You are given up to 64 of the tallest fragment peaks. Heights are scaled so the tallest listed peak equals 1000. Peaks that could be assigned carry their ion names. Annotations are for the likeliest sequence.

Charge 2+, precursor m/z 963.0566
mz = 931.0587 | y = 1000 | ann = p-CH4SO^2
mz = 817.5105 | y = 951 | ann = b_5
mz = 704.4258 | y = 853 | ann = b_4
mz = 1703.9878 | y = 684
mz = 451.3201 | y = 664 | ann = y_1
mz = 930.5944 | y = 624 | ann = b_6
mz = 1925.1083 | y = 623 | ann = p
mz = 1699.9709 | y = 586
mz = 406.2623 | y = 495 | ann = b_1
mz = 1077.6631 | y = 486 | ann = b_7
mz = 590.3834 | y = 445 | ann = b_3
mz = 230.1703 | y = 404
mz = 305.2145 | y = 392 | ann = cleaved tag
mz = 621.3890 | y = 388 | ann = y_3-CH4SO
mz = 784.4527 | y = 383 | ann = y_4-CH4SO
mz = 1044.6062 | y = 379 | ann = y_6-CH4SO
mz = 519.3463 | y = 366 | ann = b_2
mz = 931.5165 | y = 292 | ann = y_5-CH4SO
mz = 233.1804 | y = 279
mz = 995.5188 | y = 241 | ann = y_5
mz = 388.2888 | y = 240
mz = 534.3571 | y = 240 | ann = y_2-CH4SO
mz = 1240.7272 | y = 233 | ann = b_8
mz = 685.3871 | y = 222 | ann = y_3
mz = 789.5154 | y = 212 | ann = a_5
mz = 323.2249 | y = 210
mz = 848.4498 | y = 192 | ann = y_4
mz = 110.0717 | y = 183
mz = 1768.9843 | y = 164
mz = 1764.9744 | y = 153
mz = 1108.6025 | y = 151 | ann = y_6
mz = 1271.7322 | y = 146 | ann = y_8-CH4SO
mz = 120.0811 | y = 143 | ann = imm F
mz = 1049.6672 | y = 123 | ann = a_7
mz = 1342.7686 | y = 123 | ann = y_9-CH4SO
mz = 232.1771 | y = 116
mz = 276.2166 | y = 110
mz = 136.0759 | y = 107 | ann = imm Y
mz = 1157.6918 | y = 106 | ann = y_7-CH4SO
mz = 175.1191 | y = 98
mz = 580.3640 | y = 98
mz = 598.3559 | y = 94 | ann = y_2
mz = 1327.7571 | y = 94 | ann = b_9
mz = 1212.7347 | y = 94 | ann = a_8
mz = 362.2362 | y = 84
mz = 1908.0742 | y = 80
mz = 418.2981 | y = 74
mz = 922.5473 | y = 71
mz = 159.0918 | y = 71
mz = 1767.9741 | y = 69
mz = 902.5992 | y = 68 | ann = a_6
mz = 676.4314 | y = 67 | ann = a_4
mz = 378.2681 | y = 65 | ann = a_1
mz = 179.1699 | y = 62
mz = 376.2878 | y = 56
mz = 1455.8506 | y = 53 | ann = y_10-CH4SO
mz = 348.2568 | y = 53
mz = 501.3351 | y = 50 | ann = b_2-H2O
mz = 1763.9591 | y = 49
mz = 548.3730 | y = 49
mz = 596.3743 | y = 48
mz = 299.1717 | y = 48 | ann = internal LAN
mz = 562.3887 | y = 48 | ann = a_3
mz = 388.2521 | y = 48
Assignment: (tmtpro)-TLANIIFYSM(ox)K(tmtpro) (99%)
PTMs: a TMTpro tag on the N-terminus, oxidation on M10 and a TMTpro tag on K11
Monoisotopic mass: 1924.0989 Da
Error: -0.1 ppm
Intensity explained: 73%
Cleavages seen: 10 of 10
Observed mass: 1924.099 Da

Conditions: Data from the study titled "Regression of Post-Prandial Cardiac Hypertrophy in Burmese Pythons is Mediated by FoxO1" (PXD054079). Species of origin: Python bivittatus. Recorded for this sample: material: heart ventricle tissue; mixed: pooled feeding timepoints (TMT multiplex). The digestion used trypsin. Instrument | Q Exactive HF-X. Processing: isotope clusters collapsed and converted to charge 1; other peaks left as measured.